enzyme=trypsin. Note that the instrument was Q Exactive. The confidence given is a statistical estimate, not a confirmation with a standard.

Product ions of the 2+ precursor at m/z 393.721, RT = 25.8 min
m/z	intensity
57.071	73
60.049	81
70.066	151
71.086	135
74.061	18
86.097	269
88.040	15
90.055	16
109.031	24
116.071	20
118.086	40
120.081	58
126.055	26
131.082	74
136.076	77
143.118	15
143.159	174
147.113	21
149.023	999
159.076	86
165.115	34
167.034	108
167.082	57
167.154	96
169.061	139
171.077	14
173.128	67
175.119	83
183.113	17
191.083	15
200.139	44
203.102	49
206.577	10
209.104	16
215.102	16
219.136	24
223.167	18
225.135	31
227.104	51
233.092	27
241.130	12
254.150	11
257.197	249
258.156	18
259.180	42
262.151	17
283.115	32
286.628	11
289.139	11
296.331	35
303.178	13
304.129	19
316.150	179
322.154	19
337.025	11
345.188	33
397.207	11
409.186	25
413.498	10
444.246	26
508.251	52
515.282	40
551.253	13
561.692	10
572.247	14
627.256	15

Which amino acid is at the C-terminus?
Alanine, A.

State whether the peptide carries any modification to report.
No, nothing to report.

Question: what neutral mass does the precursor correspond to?
785.427 Da, which is the difference m/z − 1.00728 multiplied by 2.

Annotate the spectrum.
90.055  y1
316.150  y3
444.246  y4
515.282  y5
159.076  b2
254.150  b3-H2O
131.082  a2
70.066  imm(P)
86.097  imm(L/I)

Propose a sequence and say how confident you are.
ASLAKPEA
ID confidence: almost certain

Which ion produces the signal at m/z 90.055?
m/z: 90.055 | Ion: y1 | Description: the last residue (A), charge 1+

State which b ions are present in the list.
b2.

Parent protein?
40S ribosomal protein S6 (LOC112292723, A9TKT5, Physcomitrium patens), residues 240 to 247.